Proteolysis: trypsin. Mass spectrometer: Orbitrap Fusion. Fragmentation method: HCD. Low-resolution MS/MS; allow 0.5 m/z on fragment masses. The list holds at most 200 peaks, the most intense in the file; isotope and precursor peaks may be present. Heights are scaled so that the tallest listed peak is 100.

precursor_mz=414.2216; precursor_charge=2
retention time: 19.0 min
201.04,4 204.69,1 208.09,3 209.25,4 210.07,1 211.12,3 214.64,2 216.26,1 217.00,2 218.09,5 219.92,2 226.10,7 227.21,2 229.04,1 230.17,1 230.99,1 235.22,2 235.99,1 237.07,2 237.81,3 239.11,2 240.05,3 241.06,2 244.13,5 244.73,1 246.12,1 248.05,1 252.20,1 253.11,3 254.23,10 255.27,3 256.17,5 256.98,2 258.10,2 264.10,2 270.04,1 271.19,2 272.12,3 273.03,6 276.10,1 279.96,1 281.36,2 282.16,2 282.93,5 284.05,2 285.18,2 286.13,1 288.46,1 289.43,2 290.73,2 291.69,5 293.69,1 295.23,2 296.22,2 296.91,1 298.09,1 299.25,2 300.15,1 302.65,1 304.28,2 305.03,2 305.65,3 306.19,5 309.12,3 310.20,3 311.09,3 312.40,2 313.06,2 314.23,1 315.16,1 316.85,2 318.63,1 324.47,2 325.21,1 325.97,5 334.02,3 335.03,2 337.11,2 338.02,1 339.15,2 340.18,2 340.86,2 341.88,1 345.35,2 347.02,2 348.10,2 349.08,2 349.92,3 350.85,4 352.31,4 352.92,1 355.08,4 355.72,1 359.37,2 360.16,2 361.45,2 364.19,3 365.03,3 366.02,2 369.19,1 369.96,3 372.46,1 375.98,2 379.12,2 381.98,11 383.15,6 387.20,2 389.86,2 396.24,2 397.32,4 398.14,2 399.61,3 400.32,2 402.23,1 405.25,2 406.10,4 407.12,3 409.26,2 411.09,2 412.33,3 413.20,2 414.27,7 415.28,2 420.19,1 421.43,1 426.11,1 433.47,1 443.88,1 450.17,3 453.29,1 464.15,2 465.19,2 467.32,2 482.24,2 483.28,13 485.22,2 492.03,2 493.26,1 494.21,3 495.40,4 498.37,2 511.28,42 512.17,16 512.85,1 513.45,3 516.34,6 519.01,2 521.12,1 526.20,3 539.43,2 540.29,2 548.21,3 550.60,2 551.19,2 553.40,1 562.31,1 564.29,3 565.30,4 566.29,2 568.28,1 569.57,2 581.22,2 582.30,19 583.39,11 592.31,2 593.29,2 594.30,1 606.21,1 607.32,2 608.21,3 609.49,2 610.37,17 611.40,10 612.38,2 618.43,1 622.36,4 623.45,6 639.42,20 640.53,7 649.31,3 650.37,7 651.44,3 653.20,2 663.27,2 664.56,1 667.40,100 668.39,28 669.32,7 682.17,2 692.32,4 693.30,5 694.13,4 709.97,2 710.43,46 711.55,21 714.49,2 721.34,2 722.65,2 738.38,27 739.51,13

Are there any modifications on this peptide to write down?
None to report.

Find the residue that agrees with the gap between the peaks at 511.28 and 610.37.
The spacing comes out at 99.09. That corresponds to valine (V), residue mass 99.07.

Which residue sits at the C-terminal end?
Alanine (A)

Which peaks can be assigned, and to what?
218.09 → y3
254.23 → b2
511.28 → b4
610.37 → b5
667.40 → b6
738.38 → b7
364.19 → b3-H2O
494.21 → b4-NH3
592.31 → b5-H2O
650.37 → b6-NH3
483.28 → a4
639.42 → a6
710.43 → a7
512.17 → b4 isotope
651.44 → b6-NH3 isotope
668.39 → b6 isotope
739.51 → b7 isotope

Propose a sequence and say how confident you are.
RPQEVGAA (0.98)

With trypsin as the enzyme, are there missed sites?
The peptide contains none.

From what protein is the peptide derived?
Chloroplast envelope quinone oxidoreductase homolog (CEQORH, Q9SV68), residues 119 to 126; it is shared, with other genes numbering 3.